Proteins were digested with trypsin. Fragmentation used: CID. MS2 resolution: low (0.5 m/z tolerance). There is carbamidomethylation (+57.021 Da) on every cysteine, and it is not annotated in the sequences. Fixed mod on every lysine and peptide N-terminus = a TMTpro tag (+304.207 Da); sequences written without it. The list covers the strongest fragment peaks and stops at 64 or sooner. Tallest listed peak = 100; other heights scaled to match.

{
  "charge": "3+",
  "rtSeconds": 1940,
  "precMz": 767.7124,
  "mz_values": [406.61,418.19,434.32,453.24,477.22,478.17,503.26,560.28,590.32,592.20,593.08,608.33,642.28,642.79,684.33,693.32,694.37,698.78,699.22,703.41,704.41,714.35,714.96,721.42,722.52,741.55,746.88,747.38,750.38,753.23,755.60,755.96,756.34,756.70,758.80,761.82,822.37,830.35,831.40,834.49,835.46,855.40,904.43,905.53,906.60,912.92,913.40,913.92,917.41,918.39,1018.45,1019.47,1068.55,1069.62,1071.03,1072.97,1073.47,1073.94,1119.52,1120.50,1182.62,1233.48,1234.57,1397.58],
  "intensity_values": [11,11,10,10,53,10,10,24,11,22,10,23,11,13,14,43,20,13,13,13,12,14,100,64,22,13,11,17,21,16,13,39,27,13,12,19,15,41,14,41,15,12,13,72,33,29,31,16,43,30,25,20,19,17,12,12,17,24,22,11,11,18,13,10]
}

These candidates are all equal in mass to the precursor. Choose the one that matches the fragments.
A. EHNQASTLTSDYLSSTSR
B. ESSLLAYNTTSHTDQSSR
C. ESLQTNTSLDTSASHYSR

Answer: B

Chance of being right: 0.99
Ions assigned:
434.32 → b1
477.22 → y4
478.17 → y4 isotope
503.26 → b2-18
560.28 → y10(2+)
590.32 → b3-18
592.20 → y5
593.08 → y5 isotope
608.33 → b3
642.28 → b9(2+)
693.32 → y6
694.37 → y6 isotope
698.78 → y12(2+)
703.41 → b4-18
721.42 → b4
722.52 → b4 isotope
761.82 → parent-18(3+)
830.35 → y7
831.40 → y7 isotope
834.49 → b5
835.46 → b5 isotope
855.40 → b13(2+)
905.53 → b6
906.60 → b6 isotope
913.40 → b14(2+)
917.41 → y8
918.39 → y8 isotope
1018.45 → y9
1019.47 → y9 isotope
1068.55 → b7
1119.52 → y10
1120.50 → y10 isotope
1182.62 → b8
1233.48 → y11
1234.57 → y11 isotope